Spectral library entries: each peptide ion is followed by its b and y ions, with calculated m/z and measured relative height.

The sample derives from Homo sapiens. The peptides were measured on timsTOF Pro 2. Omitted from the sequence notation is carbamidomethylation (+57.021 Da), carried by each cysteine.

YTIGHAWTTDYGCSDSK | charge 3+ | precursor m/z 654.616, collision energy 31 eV
[899.89,100%] [y16++] [653.26,91%] [y6+] [466.18,74%] [y8++] [764.31,73%] [y13++] [849.36,70%] [y15++]
[1032.39,69%] [y9+] [931.35,68%] [y8+] [436.20,61%] [y4+] [816.32,61%] [y7+] [655.30,54%] [b11++]
[792.82,51%] [y14++] [1319.52,50%] [y11+] [908.37,46%] [b16++] [643.32,36%] [b6+] [1146.52,36%] [b10+]
[1133.44,33%] [y10+] [596.23,31%] [y5+] [829.40,31%] [b7+] [415.20,30%] [b7++] [265.12,29%] [b2+]
[435.22,29%] [b4+] [572.28,26%] [b5+] [930.45,24%] [b8+] [117.58,6%] [y2++]

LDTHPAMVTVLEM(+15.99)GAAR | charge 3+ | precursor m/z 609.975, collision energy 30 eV
[650.29,100%] [y6+] [482.25,62%] [y9++] [766.36,57%] [b7+] [431.73,56%] [y8++] [325.65,54%] [y6++]
[467.22,54%] [b4+] [763.38,45%] [y7+] [483.74,38%] [b9++] [963.49,31%] [y9+] [966.47,25%] [b9+]
[635.31,21%] [b6+] [1065.54,21%] [b10+] [521.25,12%] [y5+]

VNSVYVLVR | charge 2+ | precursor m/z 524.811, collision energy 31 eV
[649.40,100%] [y5+] [835.50,82%] [y7+] [486.34,31%] [y4+] [301.15,24%] [b3+] [748.47,23%] [y6+]
[949.55,20%] [y8+] [387.27,16%] [y3+] [775.43,14%] [b7+] [274.19,10%] [y2+] [563.28,8%] [b5+]
[400.22,3%] [b4+]

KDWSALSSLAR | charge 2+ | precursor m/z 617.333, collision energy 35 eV
[804.46,100%] [y8+] [990.54,78%] [y9+] [717.43,68%] [y7+] [646.39,65%] [y6+] [533.30,49%] [y5+]
[1105.56,42%] [y10+] [244.13,39%] [b2+] [588.28,28%] [b5+] [359.24,25%] [y3+] [430.21,20%] [b3+]
[517.24,12%] [b4+] [988.51,12%] [b9+] [446.27,11%] [y4+] [788.39,10%] [b7+] [701.36,10%] [b6+]
[1059.55,10%] [b10+] [875.43,5%] [b8+]

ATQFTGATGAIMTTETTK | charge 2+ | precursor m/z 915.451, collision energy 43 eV
[301.15,100%] [b3+] [1052.53,86%] [y10+] [1281.64,83%] [y13+] [349.21,79%] [y3+] [448.22,76%] [b4+]
[1153.58,74%] [y11+] [677.33,70%] [b7+] [924.47,70%] [y8+] [549.27,69%] [b5+] [835.39,67%] [b9+]
[1019.52,66%] [b11+] [606.29,65%] [b6+] [811.39,63%] [y7+] [1382.68,62%] [y14+] [778.37,57%] [b8+]
[579.30,57%] [y5+] [1150.56,57%] [b12+] [995.51,45%] [y9+] [680.35,44%] [y6+] [1224.61,37%] [y12+]
[906.43,36%] [b10+] [1529.75,35%] [y15+]